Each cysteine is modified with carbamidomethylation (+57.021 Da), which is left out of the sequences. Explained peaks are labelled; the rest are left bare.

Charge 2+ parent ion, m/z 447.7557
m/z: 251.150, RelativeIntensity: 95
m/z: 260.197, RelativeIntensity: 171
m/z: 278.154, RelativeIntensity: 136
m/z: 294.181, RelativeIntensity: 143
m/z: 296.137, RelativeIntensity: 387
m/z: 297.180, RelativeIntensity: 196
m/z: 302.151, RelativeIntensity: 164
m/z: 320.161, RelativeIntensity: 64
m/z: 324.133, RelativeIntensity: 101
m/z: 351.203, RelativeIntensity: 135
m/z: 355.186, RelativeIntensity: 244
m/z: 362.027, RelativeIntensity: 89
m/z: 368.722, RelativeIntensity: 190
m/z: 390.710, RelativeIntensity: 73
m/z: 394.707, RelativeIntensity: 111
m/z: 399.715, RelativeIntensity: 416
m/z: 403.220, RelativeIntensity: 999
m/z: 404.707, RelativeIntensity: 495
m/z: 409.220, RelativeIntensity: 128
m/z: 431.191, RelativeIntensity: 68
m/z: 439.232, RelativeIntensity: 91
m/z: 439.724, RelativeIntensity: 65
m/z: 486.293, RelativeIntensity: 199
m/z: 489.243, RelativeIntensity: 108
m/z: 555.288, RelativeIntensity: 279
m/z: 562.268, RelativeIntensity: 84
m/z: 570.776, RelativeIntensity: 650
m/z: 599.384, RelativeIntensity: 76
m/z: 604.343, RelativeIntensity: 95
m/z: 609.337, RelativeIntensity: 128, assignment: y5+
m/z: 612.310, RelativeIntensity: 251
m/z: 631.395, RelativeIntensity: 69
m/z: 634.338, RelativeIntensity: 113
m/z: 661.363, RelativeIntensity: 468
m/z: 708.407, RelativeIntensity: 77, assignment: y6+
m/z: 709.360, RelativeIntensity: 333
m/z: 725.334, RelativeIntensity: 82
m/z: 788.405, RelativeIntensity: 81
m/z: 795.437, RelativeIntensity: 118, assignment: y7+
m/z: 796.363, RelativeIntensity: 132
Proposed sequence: VSVATVYR
How sure: strong, 90%
Elemental formula: C40H67N11O12
Monoisotopic mass: 893.4971 Da
Precursor mass error: -0.2 ppm
Intensity explained: 4%
Neutral mass: 893.497 Da
Stretches of unproven order: A4-R8

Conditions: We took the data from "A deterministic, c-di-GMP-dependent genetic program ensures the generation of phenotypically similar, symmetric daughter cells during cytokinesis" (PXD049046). The sample is from Myxococcus xanthus. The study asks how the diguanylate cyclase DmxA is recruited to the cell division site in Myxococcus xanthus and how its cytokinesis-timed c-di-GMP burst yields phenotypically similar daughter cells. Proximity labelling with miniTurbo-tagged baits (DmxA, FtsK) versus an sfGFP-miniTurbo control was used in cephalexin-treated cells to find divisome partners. Conditions of this sample: material: cells; treatment: biotin 100 µM and cephalexin 35 µg/ml; time: 4 h; medium: 1% CTT liquid medium; extract: streptavidin enrichment of biotinylated proteins, on-bead tryptic digest. Digested with trypsin. The instrument was Orbitrap Exploris 480, and the fragmentation method was HCD.